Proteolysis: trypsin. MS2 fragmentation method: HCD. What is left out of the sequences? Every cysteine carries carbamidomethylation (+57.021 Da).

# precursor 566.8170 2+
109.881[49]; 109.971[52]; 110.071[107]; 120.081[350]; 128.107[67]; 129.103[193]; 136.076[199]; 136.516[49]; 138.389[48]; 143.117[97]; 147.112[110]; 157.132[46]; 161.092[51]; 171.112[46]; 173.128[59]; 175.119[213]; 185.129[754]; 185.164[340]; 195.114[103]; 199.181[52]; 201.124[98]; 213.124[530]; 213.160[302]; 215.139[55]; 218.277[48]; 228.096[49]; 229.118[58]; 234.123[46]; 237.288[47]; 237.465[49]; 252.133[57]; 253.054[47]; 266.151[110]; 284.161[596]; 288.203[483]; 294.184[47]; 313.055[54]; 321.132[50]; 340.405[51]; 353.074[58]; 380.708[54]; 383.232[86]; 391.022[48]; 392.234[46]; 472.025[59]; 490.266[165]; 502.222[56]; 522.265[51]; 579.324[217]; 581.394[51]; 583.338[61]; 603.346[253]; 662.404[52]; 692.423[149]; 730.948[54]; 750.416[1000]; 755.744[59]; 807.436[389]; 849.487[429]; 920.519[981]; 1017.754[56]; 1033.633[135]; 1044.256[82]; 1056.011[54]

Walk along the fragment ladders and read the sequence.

Converting the precursor at m/z 566.8170 (2+) to neutral mass gives 1131.619 Da.

y ladder as read from the C-terminus, with water plus a proton (19.018) as the base:
y1 175.119: +156.101 = R
y2 288.203: +113.084 = L/I
y4 490.266: +202.063 = a gap that may be A + M, or D + S (this step gives no order)
y5 603.346: +113.080 = L/I
y6 750.416: +147.070 = F
y7 849.487: +99.071 = V
y8 920.519: +71.032 = A
From the end of the y ladder to the whole peptide (MH+): 212.11 = residues not identified by this step

Stepping through the b ions from the N-terminus, beginning from a proton (1.007):
b(n) 213.124: +212.117 = residues not identified by this step
b(n) 284.161: +71.037 = A
b(n) 383.232: +99.071 = V

Partial sequence: [212.117]AVFL[202.063]LR. L is written for L/I.

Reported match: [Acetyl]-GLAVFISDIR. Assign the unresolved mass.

[Acetyl]-GL accounts for the 212.117 gap (calc. 212.116).
SD accounts for the 202.063 gap (calc. 202.059).
Total: 1131.629 Da calculated, 1131.619 Da from the precursor.

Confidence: fairly high, 90%
Peaks accounted for:
120.081,immonium F
143.117,int. AV-CO
171.112,int. AV
173.128,int. IS-CO
175.119,y1+
185.129,a2+
195.114,b2-H2O+
201.124,int. IS
213.124,b2+
229.118,int. DI
266.151,b3-H2O+
284.161,b3+
288.203,y2+
383.232,b4+
490.266,y4+
603.346,y5+
750.416,y6+
849.487,y7+
920.519,y8+